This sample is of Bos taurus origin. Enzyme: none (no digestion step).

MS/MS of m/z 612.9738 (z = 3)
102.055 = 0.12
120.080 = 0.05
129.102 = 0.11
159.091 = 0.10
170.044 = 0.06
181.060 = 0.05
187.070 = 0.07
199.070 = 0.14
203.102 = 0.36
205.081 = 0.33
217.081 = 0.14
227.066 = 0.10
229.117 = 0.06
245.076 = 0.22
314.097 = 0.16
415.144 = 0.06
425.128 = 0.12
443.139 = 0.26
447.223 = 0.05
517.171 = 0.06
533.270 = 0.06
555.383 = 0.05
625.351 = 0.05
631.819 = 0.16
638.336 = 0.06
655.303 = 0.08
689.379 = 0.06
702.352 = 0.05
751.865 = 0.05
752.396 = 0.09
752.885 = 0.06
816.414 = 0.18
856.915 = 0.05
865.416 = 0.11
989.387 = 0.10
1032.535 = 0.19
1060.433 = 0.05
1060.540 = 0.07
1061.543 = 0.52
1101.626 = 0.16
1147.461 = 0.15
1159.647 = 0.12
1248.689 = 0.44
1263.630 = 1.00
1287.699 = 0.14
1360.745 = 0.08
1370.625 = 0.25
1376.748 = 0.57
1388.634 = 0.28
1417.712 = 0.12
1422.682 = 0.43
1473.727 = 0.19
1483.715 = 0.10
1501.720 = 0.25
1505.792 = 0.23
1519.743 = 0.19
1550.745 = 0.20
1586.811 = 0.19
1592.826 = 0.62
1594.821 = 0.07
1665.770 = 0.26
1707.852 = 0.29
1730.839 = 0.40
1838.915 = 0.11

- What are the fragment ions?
  205.081 is y2, 1101.626 is y10, 1248.689 is y11, 1376.748 is y12, 1505.792 is y13, 1592.826 is y14, 1707.852 is y15, 245.076 is b2, 1519.743 is b13, 187.070 is y2-H2O, 227.066 is b2-H2O, 314.097 is b3-H2O, 443.139 is b4-H2O, 989.387 is b8-H2O, 1060.433 is b9-H2O, 1147.461 is b10-H2O, 1388.634 is b12-H2O, 1501.720 is b13-H2O, 751.865 is b13-NH3^2+, 865.416 is b15-H2O^2+, 102.055 is a1, 217.081 is a2, 229.117 is internal ID, 120.080 is imm F

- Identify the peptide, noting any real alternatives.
  EDSEQFRDASKILIDA (prob. 0.99)

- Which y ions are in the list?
  y2, y10, y11, y12, y13, y14 and y15.